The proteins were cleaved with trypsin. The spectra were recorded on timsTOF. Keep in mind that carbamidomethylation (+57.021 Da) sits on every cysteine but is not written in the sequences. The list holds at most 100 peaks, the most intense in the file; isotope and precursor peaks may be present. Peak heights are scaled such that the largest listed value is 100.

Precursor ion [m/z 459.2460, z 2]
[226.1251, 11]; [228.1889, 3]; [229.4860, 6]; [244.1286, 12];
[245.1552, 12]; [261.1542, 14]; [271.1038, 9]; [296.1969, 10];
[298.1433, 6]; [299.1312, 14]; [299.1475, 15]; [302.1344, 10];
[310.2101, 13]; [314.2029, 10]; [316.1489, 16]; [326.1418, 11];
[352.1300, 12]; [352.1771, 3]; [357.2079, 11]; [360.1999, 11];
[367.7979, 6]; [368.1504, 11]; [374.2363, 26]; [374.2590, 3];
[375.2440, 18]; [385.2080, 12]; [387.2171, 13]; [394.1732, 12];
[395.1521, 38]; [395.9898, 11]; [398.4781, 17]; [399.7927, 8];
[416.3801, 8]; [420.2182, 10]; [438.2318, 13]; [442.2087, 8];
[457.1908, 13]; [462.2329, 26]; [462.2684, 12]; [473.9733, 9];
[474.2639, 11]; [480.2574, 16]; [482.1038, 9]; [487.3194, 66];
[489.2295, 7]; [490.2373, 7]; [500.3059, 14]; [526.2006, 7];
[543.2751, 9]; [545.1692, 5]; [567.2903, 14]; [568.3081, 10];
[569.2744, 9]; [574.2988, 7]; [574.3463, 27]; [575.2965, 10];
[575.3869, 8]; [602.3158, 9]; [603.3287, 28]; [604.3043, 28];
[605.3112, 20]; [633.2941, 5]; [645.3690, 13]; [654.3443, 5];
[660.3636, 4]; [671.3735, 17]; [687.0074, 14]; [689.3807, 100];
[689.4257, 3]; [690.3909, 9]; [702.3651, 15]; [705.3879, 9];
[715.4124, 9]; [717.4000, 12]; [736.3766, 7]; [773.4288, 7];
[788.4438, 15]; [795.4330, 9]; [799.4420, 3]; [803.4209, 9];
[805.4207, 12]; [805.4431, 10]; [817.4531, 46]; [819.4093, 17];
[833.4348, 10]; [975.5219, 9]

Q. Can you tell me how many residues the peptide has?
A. 8 residues.

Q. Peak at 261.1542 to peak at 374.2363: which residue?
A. The observed gap, 113.0821, agrees with the residue mass of leucine or isoleucine (L/I), 113.0841.

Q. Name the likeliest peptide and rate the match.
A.
1. EVDSLLNK - 0.99

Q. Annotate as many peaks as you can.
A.
244.1286: y(2)-NH3
261.1542: y(2)
302.1344: int VDS
314.2029: int SLL
316.1489: a(3)
357.2079: y(3)-NH3
374.2363: y(3)
487.3194: y(4)
574.3463: y(5)
671.3735: y(6)-H2O
689.3807: y(6)
788.4438: y(7)

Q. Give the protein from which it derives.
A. Spermine synthase (SMS, Q3SZA5), residues 84 to 91.

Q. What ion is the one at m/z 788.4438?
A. m/z 788.4438 is due to y(7), that is, the last 7 residues (VDSLLNK), charge 1+.